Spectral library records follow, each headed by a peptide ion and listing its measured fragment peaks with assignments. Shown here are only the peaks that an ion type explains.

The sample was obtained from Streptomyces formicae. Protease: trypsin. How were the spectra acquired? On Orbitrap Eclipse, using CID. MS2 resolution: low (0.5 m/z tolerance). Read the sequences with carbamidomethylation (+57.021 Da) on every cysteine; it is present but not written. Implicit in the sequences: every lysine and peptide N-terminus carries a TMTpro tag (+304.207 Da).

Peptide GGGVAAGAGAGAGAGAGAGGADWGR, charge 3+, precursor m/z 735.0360
418.18  168 = y3
533.29  415 = y4
551.42  588 = b12^2+
579.83  659 = b13^2+
604.28  158 = y5
615.31  755 = b14^2+
644.03  1000 = b15^2+
661.33  444 = y6
662.23  140 = y6 isotope
679.37  983 = b16^2+
700.32  166 = y7-18
707.94  660 = b17^2+
717.42  330 = b6
718.36  772 = y7
719.31  167 = y7 isotope
743.46  153 = b18^2+
771.82  304 = b19^2+
789.38  277 = y8
800.37  186 = b20^2+
835.87  327 = b21^2+
845.40  162 = b8
846.42  613 = y9
847.42  195 = y9 isotope
917.41  203 = y10
973.51  229 = b10
974.49  465 = y11
975.45  135 = y11 isotope
986.44  428 = b23^2+
1015.31  91 = b24^2+
1102.52  164 = y13
Reliability: very strong